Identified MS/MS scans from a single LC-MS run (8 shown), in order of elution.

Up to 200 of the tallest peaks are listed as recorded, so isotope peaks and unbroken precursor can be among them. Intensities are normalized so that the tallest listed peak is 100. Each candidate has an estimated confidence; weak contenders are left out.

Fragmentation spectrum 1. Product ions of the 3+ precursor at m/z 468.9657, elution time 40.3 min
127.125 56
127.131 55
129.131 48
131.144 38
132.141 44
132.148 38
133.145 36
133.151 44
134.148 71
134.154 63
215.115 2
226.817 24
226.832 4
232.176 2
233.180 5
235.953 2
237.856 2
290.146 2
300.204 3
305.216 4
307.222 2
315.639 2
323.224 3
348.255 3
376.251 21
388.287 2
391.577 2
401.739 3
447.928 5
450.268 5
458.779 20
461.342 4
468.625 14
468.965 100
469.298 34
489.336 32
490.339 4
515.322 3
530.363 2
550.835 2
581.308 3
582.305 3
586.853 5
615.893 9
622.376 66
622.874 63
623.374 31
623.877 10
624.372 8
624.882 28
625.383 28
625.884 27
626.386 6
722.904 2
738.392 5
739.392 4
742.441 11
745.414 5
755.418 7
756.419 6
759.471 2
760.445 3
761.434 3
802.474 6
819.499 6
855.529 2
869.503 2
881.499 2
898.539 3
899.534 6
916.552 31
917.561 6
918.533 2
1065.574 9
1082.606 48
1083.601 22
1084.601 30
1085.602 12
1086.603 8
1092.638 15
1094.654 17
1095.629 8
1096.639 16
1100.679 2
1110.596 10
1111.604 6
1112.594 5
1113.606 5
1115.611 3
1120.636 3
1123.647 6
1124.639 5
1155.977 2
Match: (tmtpro)-ALPPK(tmtpro)DR
Confidence: almost certain
Marked peaks:
290.146 y2
819.499 y4
916.552 y5
458.779 y5++
515.322 y6++
376.251 b1
489.336 b2
615.893 b6++
802.474 y4-NH3
401.739 y4-NH3++
898.539 y5-H2O
899.534 y5-NH3
450.268 y5-NH3++
348.255 a1
461.342 a2
468.965 precursor+++
742.441 int(PPK(tmtpro)D)
305.216 cleaved tag
127.125 reporter
127.131 reporter
129.131 reporter
131.144 reporter
132.141 reporter
132.148 reporter
133.145 reporter
133.151 reporter
134.148 reporter
134.154 reporter
469.298 precursor+++ isotope
490.339 b2 isotope
917.561 y5 isotope

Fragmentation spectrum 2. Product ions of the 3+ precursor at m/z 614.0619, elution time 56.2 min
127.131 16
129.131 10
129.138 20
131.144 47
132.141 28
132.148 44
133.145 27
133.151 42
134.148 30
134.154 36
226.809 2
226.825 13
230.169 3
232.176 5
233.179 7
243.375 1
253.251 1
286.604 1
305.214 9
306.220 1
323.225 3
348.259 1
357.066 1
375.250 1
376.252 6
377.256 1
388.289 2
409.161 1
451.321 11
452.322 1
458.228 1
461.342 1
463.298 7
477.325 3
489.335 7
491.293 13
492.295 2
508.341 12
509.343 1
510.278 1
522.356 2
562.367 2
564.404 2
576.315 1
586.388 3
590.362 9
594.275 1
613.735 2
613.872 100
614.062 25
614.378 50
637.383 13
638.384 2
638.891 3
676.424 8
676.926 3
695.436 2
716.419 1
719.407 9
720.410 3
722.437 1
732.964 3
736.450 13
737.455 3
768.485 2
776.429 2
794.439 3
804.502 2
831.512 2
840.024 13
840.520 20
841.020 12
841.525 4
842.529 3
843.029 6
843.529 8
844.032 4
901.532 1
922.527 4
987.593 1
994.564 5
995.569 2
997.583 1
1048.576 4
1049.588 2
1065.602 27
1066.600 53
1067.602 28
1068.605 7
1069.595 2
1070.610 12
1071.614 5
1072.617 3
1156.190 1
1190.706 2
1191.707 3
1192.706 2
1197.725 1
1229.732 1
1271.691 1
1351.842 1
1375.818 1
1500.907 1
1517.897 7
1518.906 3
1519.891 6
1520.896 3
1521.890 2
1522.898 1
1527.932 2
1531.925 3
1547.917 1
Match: (tmtpro)-ALPK(tmtpro)EEIK(tmtpro)
Confidence: highly likely
Marked peaks:
451.321 y1
564.404 y2
1351.842 y6
676.424 y6++
732.964 y7++
376.252 b1
489.335 b2
586.388 b3
638.891 b6++
695.436 b7++
348.259 a1
461.342 a2
614.062 precursor+++
305.214 cleaved tag
127.131 reporter
129.131 reporter
129.138 reporter
131.144 reporter
132.141 reporter
132.148 reporter
133.145 reporter
133.151 reporter
134.148 reporter
134.154 reporter
306.220 cleaved tag isotope
377.256 b1 isotope
452.322 y1 isotope
676.926 y6++ isotope

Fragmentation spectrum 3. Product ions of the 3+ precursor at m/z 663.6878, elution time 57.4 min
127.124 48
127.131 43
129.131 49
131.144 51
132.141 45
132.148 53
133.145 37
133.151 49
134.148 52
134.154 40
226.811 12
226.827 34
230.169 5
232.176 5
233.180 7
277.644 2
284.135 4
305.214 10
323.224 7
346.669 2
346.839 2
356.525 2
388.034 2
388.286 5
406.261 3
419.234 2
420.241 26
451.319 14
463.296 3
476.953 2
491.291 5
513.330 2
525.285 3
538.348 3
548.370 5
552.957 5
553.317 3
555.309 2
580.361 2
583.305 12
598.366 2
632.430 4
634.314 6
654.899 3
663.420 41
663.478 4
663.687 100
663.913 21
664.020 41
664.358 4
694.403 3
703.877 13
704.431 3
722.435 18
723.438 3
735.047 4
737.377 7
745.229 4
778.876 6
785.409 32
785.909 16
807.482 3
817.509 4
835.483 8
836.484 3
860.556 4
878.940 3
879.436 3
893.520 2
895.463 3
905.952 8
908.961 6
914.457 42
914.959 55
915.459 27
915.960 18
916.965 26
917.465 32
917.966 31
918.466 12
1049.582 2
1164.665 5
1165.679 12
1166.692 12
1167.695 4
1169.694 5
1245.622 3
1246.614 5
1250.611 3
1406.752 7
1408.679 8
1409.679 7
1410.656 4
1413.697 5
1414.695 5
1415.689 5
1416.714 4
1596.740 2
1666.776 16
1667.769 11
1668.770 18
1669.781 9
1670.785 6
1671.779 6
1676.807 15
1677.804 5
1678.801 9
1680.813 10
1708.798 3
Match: (tmtpro)-DYPGWMGRPSSK(tmtpro)
Confidence: almost certain
Marked peaks:
451.319 y1
538.348 y2
722.435 y4
1406.752 y10
703.877 y10++
785.409 y11++
420.241 b1
583.305 b2
737.377 b4
634.314 b8++
704.431 y4-H2O
525.285 y7-NH3++
555.309 a2
663.687 precursor+++
305.214 cleaved tag
127.124 reporter
127.131 reporter
129.131 reporter
131.144 reporter
132.141 reporter
132.148 reporter
133.145 reporter
133.151 reporter
134.148 reporter
134.154 reporter
664.020 precursor+++ isotope
664.358 precursor+++ 2nd isotope
723.438 y4 isotope
785.909 y11++ isotope

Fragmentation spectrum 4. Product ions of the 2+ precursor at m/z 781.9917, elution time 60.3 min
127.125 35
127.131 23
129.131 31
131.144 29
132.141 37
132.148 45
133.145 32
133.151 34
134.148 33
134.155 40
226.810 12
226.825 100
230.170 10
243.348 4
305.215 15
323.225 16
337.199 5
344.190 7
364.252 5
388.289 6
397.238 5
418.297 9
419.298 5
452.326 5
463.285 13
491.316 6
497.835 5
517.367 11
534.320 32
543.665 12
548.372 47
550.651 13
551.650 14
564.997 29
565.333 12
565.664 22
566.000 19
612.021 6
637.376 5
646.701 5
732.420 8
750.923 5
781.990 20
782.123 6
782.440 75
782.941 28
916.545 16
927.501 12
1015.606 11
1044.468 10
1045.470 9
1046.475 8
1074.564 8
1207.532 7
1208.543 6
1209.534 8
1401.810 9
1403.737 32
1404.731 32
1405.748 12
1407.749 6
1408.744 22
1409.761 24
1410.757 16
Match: (tmtpro)-SAAPTIAVPK(tmtpro)
Confidence: almost certain
Marked peaks:
548.372 y2
463.285 b2
534.320 b3
732.420 b5
916.545 b7
1015.606 b8
364.252 a1
781.990 precursor++
305.215 cleaved tag
127.125 reporter
127.131 reporter
129.131 reporter
131.144 reporter
132.141 reporter
132.148 reporter
133.145 reporter
133.151 reporter
134.148 reporter
134.155 reporter

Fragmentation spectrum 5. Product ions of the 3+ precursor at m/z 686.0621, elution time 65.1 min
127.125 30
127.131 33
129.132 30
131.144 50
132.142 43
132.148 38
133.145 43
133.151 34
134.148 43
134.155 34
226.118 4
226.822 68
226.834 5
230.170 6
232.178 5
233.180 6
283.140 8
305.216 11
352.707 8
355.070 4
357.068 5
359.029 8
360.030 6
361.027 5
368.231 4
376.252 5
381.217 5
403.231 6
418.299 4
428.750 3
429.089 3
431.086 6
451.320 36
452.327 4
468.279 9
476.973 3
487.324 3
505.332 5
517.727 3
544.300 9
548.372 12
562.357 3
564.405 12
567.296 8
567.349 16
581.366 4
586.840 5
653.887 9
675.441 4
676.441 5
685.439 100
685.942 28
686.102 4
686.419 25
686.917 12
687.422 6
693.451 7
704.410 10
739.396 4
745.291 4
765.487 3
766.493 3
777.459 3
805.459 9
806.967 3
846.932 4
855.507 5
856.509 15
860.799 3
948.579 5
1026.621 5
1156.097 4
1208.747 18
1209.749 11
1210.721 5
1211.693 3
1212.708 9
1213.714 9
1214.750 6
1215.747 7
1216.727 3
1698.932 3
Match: (tmtpro)-YVHTPQGIYELK(tmtpro)
Confidence: almost certain
Marked peaks:
451.320 y1
564.405 y2
693.451 y3
856.509 y4
1026.621 y6
468.279 b1
567.349 b2
704.410 b3
352.707 b3++
805.459 b4
403.231 b4++
544.300 b7++
675.441 y3-H2O
777.459 a4
283.140 int(PQG)
305.216 cleaved tag
127.125 reporter
127.131 reporter
129.132 reporter
131.144 reporter
132.142 reporter
132.148 reporter
133.145 reporter
133.151 reporter
134.148 reporter
134.155 reporter
452.327 y1 isotope

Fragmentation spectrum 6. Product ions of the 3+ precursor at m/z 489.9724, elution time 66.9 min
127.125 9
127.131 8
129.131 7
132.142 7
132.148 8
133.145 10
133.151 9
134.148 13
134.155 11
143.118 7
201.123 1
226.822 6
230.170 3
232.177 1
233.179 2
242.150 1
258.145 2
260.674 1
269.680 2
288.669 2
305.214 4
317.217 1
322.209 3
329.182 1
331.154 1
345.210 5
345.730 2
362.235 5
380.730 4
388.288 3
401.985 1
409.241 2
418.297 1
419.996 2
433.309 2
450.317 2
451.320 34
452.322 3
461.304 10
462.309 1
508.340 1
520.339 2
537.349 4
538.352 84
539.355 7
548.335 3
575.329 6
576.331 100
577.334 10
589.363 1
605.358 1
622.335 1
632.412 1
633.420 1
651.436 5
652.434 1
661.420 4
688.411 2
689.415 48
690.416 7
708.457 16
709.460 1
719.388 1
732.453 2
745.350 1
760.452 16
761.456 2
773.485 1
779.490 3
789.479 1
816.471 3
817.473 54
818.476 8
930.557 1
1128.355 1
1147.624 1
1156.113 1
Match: (tmtpro)-GVDLAGLSK(tmtpro)
Confidence: almost certain
Marked peaks:
451.320 y1
538.352 y2
269.680 y2++
651.436 y3
708.457 y4
779.490 y5
362.235 b1
461.304 b2
576.331 b3
689.415 b4
760.452 b5
817.473 b6
930.557 b7
520.339 y2-H2O
260.674 y2-H2O++
317.217 y3-H2O++
345.730 y4-H2O++
433.309 a2
548.335 a3
661.420 a4
732.453 a5
789.479 a6
201.123 int(LS)
242.150 int(LAG)
258.145 int(GLS)
329.182 int(AGLS)
305.214 cleaved tag
127.125 reporter
127.131 reporter
129.131 reporter
132.142 reporter
132.148 reporter
133.145 reporter
133.151 reporter
134.148 reporter
134.155 reporter
452.322 y1 isotope
462.309 b2 isotope
539.355 y2 isotope
577.334 b3 isotope
652.434 y3 isotope
690.416 b4 isotope
709.460 y4 isotope
761.456 b5 isotope
818.476 b6 isotope

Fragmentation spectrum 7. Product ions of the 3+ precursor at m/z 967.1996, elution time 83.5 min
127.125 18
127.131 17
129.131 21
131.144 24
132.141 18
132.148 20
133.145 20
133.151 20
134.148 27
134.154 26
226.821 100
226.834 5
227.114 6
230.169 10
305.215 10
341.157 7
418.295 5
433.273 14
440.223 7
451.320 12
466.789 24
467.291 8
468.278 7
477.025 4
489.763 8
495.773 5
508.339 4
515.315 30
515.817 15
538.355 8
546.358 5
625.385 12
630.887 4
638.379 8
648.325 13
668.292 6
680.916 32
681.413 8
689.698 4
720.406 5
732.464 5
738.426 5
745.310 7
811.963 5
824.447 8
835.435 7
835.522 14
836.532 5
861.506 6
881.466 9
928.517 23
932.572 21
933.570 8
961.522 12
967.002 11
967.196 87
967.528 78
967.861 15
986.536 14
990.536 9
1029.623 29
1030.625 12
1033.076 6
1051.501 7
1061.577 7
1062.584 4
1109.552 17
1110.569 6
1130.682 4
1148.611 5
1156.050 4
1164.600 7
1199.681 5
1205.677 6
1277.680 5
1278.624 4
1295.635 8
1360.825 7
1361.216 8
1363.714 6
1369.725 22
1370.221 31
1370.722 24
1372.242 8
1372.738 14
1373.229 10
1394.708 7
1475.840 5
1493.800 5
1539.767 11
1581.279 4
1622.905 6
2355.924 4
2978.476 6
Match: (tmtpro)-QGMVDESLLFDK(tmtpro)PATSLIGNR
Confidence: highly likely
Marked peaks:
928.517 y9
1360.825 y10
680.916 y10++
1475.840 y11
738.426 y11++
1622.905 y12
811.963 y12++
1033.076 y16++
433.273 b1
720.406 b4
835.435 b5
1051.501 b7
1164.600 b8
1277.680 b9
1539.767 b11
986.536 b12++
1061.577 b14-H2O++
961.522 precursor-NH3+++
967.196 precursor+++
305.215 cleaved tag
127.125 reporter
127.131 reporter
129.131 reporter
131.144 reporter
132.141 reporter
132.148 reporter
133.145 reporter
133.151 reporter
134.148 reporter
134.154 reporter
681.413 y10++ isotope
967.528 precursor+++ isotope
967.861 precursor+++ 2nd isotope

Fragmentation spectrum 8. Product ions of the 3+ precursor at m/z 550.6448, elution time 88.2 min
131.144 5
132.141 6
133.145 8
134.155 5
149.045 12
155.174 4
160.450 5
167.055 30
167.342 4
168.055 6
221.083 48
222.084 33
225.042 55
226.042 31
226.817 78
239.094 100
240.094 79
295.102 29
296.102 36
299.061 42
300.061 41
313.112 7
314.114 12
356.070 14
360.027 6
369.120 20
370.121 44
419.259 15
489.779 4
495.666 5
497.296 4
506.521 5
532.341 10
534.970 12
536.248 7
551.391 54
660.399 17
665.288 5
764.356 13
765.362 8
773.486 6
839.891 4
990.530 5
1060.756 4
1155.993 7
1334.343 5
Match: (tmtpro)-NIQLIVEEMTR
Confidence: highly likely
Marked peaks:
536.248 y4
665.288 y5
764.356 y6
990.530 y8
419.259 b1
532.341 b2
660.399 b3
773.486 b4
131.144 reporter
132.141 reporter
133.145 reporter
134.155 reporter
765.362 y6 isotope

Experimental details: Species sampled: Bdellovibrio bacteriovorus HD100. The sample: strain: HD100 and K-12 MG1655; material: cell pellet; genotype: wild type; medium: Ca/HEPES buffer. The proteins had been digested by trypsin. Run on Orbitrap Fusion Lumos.